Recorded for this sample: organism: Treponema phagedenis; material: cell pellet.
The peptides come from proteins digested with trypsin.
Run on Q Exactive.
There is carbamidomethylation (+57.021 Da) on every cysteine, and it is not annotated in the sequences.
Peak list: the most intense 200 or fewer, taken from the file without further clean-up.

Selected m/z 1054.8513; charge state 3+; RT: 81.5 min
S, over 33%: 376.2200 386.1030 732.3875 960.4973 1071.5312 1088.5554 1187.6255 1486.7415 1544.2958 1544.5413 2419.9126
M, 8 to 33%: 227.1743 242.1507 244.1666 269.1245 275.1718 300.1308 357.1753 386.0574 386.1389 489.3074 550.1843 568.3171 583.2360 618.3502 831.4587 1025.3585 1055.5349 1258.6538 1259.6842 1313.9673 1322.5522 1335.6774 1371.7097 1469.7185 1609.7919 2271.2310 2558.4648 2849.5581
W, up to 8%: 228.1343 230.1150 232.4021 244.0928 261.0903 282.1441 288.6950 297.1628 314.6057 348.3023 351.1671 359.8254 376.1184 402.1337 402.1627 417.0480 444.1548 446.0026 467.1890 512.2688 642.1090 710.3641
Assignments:
275.1718: y2 +QK
376.2200: y3 +T
489.3074: y4 +I
618.3502: y5 +E
732.3875: y6 +N
831.4587: y7 +V
960.4973: y8 +E
1088.5554: y9 +Q
1187.6255: y10 +V
1258.6538: y11 +A
1486.7415: y13 +NN
227.1743: b2 +LI
1322.5522: b13
1071.5312: y9-NH3
1469.7185: y13-NH3
512.2688: b5-H2O
228.1343: internal-IN
230.1150: internal-TQ
242.1507: internal-IQ
244.0928: internal-NE
261.0903: internal-EM
300.1308: internal-NNA
357.1753: internal-VQE
376.1184: internal-MDE
Candidate peptides:
- LITDSMDEMASGAIQINNAVQEVNEITQK | 0.90
Modified residues: none | Monoisotopic mass: 3161.5220 Da | Share of listed intensity explained: 50% | Bonds covered: 13 of 28 | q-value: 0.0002 | Source protein: Cache domain protein (TPHV1_210084, A0A0B7GYV9) | Protein positions: 682-710 | Neutral mass: 3161.532 Da | Order not shown by the fragments: T3-A13, I14-I16, Q28-K29